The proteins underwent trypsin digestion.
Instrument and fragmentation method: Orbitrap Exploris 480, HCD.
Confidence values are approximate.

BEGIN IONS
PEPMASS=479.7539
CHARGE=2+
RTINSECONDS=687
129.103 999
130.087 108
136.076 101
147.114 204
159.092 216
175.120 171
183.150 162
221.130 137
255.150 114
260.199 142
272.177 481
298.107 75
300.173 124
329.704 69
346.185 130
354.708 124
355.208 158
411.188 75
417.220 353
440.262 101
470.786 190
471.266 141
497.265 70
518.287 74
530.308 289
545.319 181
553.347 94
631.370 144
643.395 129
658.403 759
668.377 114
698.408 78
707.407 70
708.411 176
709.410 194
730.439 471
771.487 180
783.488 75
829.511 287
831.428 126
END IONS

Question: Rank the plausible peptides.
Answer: EGELLAGNR
P(correct): 99%

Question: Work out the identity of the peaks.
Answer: 175.12 is y1, 298.11 is b3-18, 346.19 is y3, 411.19 is b4-18, 417.22 is y4, 530.31 is y5, 643.40 is y6

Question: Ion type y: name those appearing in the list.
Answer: y1, y3, y4, y5 and y6.

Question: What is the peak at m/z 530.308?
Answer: You are looking at y5 at m/z 530.308, which corresponds to the last 5 residues (LAGNR), charge 1+.

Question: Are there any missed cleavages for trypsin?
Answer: Zero.

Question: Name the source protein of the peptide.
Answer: Formate C-acetyltransferase (DEACI_0759, A0A8S0W6S0), residues 61 to 69.